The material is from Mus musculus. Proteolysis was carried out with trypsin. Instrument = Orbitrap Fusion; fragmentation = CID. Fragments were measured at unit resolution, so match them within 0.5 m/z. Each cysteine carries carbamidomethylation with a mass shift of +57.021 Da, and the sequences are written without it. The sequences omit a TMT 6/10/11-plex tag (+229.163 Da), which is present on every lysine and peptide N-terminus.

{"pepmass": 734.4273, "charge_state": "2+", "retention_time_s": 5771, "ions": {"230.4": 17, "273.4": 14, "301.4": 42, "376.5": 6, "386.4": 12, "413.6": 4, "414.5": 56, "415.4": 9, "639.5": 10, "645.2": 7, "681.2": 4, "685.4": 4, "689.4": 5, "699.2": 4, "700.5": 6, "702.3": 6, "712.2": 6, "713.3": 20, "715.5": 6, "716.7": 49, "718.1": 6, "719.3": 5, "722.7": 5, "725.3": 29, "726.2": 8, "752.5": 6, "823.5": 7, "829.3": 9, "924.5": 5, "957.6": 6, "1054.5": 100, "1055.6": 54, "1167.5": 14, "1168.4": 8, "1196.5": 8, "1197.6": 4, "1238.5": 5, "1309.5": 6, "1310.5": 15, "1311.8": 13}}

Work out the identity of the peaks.
645.2 is y6, 716.7 is y7 +A, 829.3 is y8 +L, 957.6 is y10 +GA, 1054.5 is y11 +P, 1167.5 is y12 +L, 301.4 is b1 +A, 414.5 is b2 +L, 639.5 is b5 +PGA, 752.5 is b6 +L, 823.5 is b7 +A, 924.5 is b8 +T, 1196.5 is b11 +SGQ, 273.4 is a1, 386.4 is a2, 725.3 is precursor-H2O^2, 1055.6 is y11 M+1, 1168.4 is y12 M+1, 1197.6 is b11 M+1

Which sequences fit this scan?
#1 ALPGALATSGQPR (prob. 0.99)

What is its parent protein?
Immunoglobulin superfamily containing leucine-rich repeat protein (Islr, Q6GU68), residues 291 to 303.

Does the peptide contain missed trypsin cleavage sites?
None present.